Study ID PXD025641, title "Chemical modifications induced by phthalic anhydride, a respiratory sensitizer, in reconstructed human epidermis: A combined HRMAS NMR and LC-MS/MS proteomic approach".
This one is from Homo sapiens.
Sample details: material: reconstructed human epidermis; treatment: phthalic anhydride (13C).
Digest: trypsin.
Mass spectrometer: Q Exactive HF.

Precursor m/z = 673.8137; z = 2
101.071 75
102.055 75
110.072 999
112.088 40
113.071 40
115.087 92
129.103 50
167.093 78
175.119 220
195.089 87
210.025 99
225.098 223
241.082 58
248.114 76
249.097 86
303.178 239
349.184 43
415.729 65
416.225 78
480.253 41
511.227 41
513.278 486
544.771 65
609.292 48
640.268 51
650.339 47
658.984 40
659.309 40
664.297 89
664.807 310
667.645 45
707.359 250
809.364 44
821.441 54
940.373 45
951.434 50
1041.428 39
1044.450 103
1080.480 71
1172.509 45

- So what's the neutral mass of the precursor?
  1345.613 Da = 2 × (m/z − 1.00728).

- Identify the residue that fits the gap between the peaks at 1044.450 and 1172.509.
  Observed difference: 128.059. Matching residue: glutamine (Q). Residue mass: 128.059.

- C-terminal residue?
  Arginine (R).

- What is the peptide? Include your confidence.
  EEEEERLEQR 0.99

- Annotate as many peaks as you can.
  101.07 imm Q | 102.06 a1 | 112.09 imm R-NH3 | 175.12 y1 | 241.08 b2-H2O | 303.18 y2 | 415.73 y6^2 | 480.25 y7^2 | 544.77 y8^2 | 609.29 y9^2 | 664.81 parent-H2O^2 | 1044.45 b8 | 1172.51 b9

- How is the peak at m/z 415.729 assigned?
  That peak, m/z 415.729, is y6^2: the last 6 residues (ERLEQR), charge 2+.

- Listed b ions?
  b8 and b9.

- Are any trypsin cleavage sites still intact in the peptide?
  1, C-terminal to R6.